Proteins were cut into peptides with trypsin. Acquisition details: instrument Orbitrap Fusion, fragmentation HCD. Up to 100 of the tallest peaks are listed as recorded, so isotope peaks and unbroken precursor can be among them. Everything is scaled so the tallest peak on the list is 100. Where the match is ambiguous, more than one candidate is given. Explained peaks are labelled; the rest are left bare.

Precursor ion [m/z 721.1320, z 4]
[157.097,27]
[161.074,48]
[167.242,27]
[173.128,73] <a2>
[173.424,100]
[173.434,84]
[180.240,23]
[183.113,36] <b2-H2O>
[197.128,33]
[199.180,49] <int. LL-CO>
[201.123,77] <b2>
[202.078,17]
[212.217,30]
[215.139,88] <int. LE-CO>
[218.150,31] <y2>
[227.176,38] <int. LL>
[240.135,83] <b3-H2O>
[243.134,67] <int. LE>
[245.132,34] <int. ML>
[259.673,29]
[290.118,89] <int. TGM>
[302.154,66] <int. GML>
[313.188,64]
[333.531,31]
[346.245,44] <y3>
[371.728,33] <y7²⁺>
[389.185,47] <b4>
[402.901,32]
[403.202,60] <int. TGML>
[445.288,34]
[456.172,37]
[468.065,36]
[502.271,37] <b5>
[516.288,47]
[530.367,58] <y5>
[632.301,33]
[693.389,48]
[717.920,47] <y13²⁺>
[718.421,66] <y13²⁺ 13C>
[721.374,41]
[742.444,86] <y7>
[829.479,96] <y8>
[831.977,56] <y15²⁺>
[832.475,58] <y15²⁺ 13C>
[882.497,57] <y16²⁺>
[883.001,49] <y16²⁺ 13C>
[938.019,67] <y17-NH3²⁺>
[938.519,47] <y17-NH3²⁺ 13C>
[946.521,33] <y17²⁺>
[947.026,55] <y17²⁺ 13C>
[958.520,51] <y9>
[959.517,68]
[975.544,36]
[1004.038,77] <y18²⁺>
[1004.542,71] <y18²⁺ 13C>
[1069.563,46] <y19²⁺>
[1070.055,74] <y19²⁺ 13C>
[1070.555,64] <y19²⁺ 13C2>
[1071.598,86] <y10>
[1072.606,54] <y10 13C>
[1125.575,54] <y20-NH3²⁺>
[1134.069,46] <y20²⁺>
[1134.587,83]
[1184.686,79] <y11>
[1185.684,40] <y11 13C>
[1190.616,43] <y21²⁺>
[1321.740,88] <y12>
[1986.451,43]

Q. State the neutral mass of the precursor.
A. 2880.499 Da; that is (m/z − 1.00728) times 4.

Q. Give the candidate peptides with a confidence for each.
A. VTGMLLEMDQTEVLHLLESPDALKAK - 0.99

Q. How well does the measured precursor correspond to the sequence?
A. The m/z should be 721.1317 in theory, so the error is +0.4 ppm.